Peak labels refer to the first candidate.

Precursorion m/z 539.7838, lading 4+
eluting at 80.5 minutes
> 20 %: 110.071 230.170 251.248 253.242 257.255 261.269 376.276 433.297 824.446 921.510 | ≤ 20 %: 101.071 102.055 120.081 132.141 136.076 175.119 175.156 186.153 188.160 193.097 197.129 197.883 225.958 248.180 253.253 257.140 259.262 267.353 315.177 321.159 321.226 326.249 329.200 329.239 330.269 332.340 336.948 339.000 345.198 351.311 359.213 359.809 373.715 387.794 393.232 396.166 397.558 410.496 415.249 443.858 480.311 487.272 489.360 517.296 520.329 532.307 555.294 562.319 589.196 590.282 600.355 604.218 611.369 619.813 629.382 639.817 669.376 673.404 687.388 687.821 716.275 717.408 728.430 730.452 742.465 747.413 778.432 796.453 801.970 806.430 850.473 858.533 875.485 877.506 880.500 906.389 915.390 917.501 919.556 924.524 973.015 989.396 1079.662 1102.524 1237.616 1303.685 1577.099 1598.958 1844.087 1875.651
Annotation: 230.170 = tag ion; 110.071 = imm H; 433.297 = y2; 824.446 = b5; 376.276 = y1; 687.388 = b4; 520.329 = y3; 796.453 = a5; 120.081 = imm F; 487.272 = b2; 1237.616 = b8; 359.213 = b1; 600.355 = b3; 102.055 = imm E; 669.376 = b4-H2O; 101.071 = imm Q
Peptide: [+229.1629]-EQLSHHFEIGNDSGK[+229.1629], confident
Monoisotopic mass: 2155.1064 Da | Intensity explained: 35% | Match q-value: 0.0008 | Source protein: Uncharacterized protein (MGAL_10B023232, A0A8B6H5N1)

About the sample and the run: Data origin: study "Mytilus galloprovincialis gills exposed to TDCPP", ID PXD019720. Species: Mytilus galloprovincialis. Sample details: run type: fraction series; material: gills; mixed conditions: control, solvent control (acetone) and TDCPP 10 µg/L at 7 and 28 days; extract: high pH reversed-phase peptide fraction; fraction: fraction 5. The digestion used trypsin. The data come from LTQ Orbitrap Elite.